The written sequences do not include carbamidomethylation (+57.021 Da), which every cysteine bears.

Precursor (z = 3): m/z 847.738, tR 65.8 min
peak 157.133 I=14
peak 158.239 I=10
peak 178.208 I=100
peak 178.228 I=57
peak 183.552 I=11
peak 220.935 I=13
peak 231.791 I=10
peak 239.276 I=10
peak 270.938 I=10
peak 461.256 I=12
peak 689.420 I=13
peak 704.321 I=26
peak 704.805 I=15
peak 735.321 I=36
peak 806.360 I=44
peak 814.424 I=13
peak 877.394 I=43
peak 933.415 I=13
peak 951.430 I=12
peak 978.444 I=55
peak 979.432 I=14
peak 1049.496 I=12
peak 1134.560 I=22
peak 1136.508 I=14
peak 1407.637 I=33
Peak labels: [(735.321, "y6"), (806.360, "y7 +A"), (877.394, "y8 +A"), (978.444, "y9 +T"), (1049.496, "y10 +A"), (1136.508, "y11 +S"), (1407.637, "y14 +PSS"), (704.321, "y14(2+)"), (157.133, "a2")]
Proposed peptide: AIK(gg)QMFGPFPSSSATAACNATNR
Probability correct: 90%
Mods: a diglycine remnant of ubiquitin on K3 | Chemical formula: C107H169N33O35S2 | Monoisotopic mass: 2540.1900 Da | Share of listed intensity explained: 45% | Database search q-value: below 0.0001 | Organism: Homo sapiens | Precursor neutral mass: 2540.192 Da | Residues whose order the peaks leave open: A1-F9, P10-S12, C18-R23

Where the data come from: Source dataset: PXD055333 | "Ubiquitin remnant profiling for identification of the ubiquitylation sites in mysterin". Organism of origin: Homo sapiens. Sample conditions: strain: HEK293T; material: cells; genotype: mysterin RING finger mutant (H4014N) overexpression; extract: K-ε-GG ubiquitin remnant peptide enrichment. Digest: trypsin. The mass spectrometer used was Orbitrap Fusion Lumos, with HCD as the fragmentation method.